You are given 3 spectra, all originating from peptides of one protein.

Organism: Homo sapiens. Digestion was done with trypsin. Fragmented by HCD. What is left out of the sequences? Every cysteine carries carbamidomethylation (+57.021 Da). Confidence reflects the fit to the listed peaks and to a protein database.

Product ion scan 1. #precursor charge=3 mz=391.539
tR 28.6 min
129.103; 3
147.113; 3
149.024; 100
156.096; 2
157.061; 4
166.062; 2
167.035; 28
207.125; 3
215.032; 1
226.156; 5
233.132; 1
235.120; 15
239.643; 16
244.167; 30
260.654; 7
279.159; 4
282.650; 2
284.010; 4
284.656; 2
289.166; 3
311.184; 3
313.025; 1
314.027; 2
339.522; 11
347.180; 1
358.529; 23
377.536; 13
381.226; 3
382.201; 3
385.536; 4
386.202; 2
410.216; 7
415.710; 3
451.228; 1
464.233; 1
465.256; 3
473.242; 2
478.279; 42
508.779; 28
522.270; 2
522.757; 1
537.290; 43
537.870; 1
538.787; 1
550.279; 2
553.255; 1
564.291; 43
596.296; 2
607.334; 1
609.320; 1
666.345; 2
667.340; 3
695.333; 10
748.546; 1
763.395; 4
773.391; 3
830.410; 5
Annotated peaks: {"y1": 147.11, "y2": 244.17, "y3": 381.23, "y4": 478.28, "y4++": 239.64, "y5": 609.32, "y6": 666.35, "y7": 763.40, "y7++": 382.20, "y9++": 508.78, "y9+++": 339.52, "y10++": 537.29, "y10+++": 358.53, "b2": 157.06, "b4": 410.22, "b6": 564.29, "b6++": 282.65, "b7": 695.33, "y1-H2O": 129.10, "y2-H2O": 226.16, "a7": 667.34, "prec-H2O+++": 385.54, "PH-CO internal": 207.13, "PH internal": 235.12, "GPR internal": 311.18}
Possible peptides: {"[Acetyl]-GGPRPGMPHPK": "99%"}

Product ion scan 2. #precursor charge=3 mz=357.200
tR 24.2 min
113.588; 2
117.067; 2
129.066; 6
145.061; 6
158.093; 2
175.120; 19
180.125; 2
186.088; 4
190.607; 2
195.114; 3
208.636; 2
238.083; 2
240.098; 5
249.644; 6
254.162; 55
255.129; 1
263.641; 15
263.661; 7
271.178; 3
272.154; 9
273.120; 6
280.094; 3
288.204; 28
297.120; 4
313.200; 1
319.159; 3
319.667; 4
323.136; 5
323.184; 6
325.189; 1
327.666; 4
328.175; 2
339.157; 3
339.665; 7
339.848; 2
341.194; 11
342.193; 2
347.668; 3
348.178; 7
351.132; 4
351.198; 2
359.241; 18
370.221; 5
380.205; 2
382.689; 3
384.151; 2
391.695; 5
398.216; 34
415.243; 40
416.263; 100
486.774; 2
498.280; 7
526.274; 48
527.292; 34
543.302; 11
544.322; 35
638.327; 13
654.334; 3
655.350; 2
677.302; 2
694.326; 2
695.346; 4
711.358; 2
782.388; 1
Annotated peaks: {"y1": 175.12, "y2": 288.20, "y3": 359.24, "y3++": 180.13, "y4": 416.26, "y4++": 208.64, "y5": 544.32, "b2": 254.16, "b3": 341.19, "b4": 398.22, "b5": 526.27, "b5++": 263.64, "b6": 654.33, "b7": 711.36, "b8": 782.39, "y1-NH3": 158.09, "y2-NH3": 271.18, "y5-NH3": 527.29, "y6-NH3": 655.35, "b3-H2O": 323.18, "b4-H2O": 380.21, "b4-H2O++": 190.61, "b5-NH3++": 255.13, "b6-NH3++": 319.16, "b7-NH3": 694.33, "b7-NH3++": 347.67, "a3": 313.20, "a4": 370.22, "a5": 498.28, "prec-H2O+++": 351.20, "SG-CO internal": 117.07, "GA internal": 129.07, "SG internal": 145.06, "GQ internal": 186.09, "SGQ internal": 273.12}
Possible peptides: {"RPSGQQGALR": "99%"}

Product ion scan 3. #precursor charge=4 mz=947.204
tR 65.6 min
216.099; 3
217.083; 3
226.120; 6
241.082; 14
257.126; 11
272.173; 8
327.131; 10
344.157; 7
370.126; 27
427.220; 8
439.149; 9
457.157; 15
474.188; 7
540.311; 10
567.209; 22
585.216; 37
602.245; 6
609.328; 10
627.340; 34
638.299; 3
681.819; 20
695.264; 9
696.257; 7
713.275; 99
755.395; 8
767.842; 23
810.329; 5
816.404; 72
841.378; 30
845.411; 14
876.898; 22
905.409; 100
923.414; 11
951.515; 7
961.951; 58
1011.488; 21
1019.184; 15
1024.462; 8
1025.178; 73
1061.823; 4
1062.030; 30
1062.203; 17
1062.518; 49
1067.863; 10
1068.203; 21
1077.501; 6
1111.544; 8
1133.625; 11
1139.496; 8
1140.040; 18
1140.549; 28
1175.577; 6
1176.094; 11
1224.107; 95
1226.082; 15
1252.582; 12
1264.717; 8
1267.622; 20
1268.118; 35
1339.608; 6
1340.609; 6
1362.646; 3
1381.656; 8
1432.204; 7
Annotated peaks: {"y2": 272.17, "y9": 1077.50, "y11++": 638.30, "y12": 1362.65, "y12++": 681.82, "y14++": 767.84, "y15++": 841.38, "y16++": 876.90, "y17++": 905.41, "y18++": 961.95, "y19++": 1011.49, "y21++": 1111.54, "y23++": 1175.58, "y24++": 1224.11, "y24+++": 816.40, "y25++": 1267.62, "y25+++": 845.41, "y27++": 1381.66, "y28++": 1432.20, "y30+++": 1025.18, "y31+++": 1067.86, "b2": 241.08, "b3": 370.13, "b4": 457.16, "b5": 585.22, "b6": 713.28, "b7": 810.33, "b8": 923.41, "b9": 1024.46, "b10": 1139.50, "b11": 1252.58, "b12": 1339.61, "b4-H2O": 439.15, "b5-H2O": 567.21, "b6-H2O": 695.26, "b6-NH3": 696.26, "SQ internal": 216.10, "ES internal": 217.08, "QP internal": 226.12, "QQ internal": 257.13, "SQQ internal": 344.16, "PLTD internal": 427.22, "EESQ internal": 474.19, "PLTDLS internal": 627.34, "y31+++ iso1": 1068.20, "y25++ iso1": 1268.12, "b12 iso1": 1340.61}
Possible peptides: {"[Gln->pyro-Glu]-QEESQQPLTDLSPAGVTVLGAFGDSPTPTPDHEEPR": "99%"}

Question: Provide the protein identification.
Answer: PILR alpha-associated neural protein (PIANP, Q8IYJ0).

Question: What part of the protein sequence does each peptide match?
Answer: RPSGQQGALR (211-220), QEESQQPLTDLSPAGVTVLGAFGDSPTPTPDHEEPR (221-256), GGPRPGMPHPK (257-267).

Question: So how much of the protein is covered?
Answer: 20% (57 of 282 residues).